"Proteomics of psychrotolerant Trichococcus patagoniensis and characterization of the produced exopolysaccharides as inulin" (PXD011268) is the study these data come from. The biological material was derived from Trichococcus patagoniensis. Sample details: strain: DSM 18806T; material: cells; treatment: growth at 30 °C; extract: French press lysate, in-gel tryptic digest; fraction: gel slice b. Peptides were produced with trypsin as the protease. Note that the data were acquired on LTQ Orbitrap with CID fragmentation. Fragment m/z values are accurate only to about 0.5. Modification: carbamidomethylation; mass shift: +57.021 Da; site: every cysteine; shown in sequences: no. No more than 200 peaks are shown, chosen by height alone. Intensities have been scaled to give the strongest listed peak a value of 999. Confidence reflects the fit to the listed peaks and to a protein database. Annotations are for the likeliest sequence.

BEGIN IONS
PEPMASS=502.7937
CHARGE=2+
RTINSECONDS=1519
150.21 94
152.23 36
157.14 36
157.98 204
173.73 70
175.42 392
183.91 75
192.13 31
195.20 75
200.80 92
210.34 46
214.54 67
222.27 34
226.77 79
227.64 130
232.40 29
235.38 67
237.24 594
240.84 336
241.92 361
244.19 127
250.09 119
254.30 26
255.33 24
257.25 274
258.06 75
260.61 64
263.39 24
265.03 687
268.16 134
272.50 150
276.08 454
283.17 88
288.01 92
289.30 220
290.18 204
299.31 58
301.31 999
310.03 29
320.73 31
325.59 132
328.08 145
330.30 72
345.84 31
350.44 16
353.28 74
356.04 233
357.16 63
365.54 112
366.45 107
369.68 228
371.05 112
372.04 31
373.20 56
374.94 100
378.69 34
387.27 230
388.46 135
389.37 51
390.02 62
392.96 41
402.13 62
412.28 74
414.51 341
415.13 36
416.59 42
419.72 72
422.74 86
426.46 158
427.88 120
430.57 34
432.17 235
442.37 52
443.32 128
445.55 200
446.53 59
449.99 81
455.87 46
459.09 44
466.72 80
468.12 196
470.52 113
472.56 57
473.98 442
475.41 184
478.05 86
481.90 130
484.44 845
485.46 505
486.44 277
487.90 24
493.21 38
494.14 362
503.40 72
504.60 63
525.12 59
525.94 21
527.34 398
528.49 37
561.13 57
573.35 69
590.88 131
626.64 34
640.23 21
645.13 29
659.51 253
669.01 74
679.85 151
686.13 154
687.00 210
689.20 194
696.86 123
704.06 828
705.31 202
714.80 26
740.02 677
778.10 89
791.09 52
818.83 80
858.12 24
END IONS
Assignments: 301.31 -> y3+, 414.51 -> y4+, 527.34 -> y5+, 265.03 -> b2+, 478.05 -> b4+, 283.17 -> y3-H2O+, 573.35 -> b5-H2O+, 237.24 -> a2+, 494.14 -> precursor-H2O++, 528.49 -> y5+ 13C
Plausible peptides: {"TYNVIIPGK": "90%"}
Mods: none; Chemical formula: C47H77N11O13; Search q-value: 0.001; Neutral mass: 1003.573 Da